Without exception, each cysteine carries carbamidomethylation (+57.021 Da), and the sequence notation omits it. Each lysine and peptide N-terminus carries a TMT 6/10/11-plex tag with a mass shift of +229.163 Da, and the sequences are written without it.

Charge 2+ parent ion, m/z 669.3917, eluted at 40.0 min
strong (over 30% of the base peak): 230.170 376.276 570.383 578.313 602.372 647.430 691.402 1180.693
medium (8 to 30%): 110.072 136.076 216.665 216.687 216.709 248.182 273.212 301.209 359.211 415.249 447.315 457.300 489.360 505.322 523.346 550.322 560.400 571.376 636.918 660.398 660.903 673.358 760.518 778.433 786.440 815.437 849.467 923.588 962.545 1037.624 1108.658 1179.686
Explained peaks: 376.276 = y1 +K; 523.346 = y2 +F; 359.211 = b1 +E; 815.437 = b5; 849.467 = y5-NH3; 962.545 = y6-NH3; 230.170 = intact tag
Proposed peptide: EIVEDFK (likely, 80%); else ANFESLAK (long shot, 10%)
Measured neutral mass: 1336.769 Da
Looks chimeric with: ANYISALK, charge 2, m/z 669.42; its peaks: 415.249 = b2; 489.360 = y2; 560.400 = y3; 578.313 = b3; 647.430 = y4; 691.402 = b4; 760.518 = y5; 778.433 = b5; 1037.624 = y7

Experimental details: The sample was taken from Rattus norvegicus. Experimental condition: material: adenohypophysis; multiplexed conditions: negative control and GnRH (gonadorelin) treated. The proteins had been digested by trypsin. The measurements used Q Exactive HF as the mass spectrometer and HCD for fragmentation.